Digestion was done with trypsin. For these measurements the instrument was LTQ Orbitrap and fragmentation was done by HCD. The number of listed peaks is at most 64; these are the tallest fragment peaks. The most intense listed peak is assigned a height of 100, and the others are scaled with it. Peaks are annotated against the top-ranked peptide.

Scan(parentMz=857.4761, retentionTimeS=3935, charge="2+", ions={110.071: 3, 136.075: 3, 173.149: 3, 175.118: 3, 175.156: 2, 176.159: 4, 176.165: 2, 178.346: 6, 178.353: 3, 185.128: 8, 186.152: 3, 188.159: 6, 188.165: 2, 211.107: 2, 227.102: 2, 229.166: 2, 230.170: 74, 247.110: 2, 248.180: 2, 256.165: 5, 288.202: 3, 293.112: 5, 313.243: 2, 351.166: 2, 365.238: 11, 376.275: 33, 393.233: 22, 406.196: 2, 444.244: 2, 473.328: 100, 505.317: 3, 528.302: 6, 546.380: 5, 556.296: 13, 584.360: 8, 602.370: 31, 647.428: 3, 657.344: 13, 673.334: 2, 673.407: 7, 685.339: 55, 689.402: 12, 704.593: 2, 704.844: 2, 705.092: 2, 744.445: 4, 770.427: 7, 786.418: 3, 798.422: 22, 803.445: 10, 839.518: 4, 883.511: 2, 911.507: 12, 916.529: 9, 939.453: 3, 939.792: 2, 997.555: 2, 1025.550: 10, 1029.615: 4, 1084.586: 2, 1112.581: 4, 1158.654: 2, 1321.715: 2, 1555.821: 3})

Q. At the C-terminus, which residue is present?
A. Residue: lysine (K).

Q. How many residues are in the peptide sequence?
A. It has 10 residues.

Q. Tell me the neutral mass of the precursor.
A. M = (m/z − 1.00728) × 2 = 1712.938 Da.

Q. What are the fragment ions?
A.
230.170 → cleaved tag
685.339 → b3
376.275 → y1
602.370 → y3
798.422 → b4
393.233 → b1
657.344 → a3
556.296 → b2
689.402 → y4
911.507 → b5
365.238 → a1
803.445 → y5
1025.550 → b6
916.529 → y6
584.360 → y3-H2O
770.427 → a4
528.302 → a2
293.112 → internal YE
1112.581 → b7
1029.615 → y7
136.075 → Y immonium
786.418 → y5-NH3
505.317 → y2
1321.715 → y9
406.196 → internal YEI
1084.586 → a7
997.555 → a6
883.511 → a5
1158.654 → y8
227.102 → internal PE

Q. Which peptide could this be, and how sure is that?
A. (+229.16)-YYEILNSPEK(+229.16), 99%

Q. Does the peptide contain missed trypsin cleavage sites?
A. None were missed.

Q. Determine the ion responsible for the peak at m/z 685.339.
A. m/z 685.339 corresponds to b3, i.e. the first 3 residues (YYE), charge 1+.

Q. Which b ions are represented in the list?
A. b1, b2, b3, b4, b5, b6 and b7.